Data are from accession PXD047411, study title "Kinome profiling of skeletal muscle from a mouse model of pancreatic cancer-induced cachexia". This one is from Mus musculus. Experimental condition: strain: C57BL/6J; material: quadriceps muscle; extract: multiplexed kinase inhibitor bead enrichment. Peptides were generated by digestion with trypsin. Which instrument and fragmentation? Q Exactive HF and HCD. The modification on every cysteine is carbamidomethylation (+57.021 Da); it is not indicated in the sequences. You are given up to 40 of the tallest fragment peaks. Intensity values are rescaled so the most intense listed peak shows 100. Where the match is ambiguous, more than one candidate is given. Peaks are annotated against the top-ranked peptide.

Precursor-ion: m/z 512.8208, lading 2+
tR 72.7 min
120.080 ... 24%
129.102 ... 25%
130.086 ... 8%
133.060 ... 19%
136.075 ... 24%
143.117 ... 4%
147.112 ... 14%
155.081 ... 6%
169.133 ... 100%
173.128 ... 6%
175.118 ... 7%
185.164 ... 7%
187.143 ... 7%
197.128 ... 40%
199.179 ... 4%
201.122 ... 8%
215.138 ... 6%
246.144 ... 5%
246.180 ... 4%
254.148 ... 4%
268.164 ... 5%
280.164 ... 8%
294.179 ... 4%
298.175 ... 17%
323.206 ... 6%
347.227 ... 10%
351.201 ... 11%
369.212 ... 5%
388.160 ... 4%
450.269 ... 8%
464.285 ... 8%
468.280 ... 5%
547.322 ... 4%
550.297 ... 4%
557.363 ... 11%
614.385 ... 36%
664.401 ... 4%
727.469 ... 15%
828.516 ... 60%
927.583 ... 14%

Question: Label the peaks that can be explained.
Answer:
mz,ion
147.112,y1
246.180,y2
347.227,y3
557.363,y5
614.385,y6
727.469,y7
828.516,y8
927.583,y9
197.128,b2
298.175,b3
468.280,b5
129.102,y1-H2O
130.086,y1-NH3
280.164,b3-H2O
450.269,b5-H2O
547.322,b6-H2O
169.133,a2
155.081,internal GP
173.128,internal VT-CO
187.143,internal TI-CO
201.122,internal VT
215.138,internal TI
268.164,internal IGP
369.212,internal TIGP

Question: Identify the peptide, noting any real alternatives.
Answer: PVTIGPLTVK
Reliability: 0.99
Other possibilities: none in contention

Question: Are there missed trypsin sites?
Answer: Missed cleavages: none.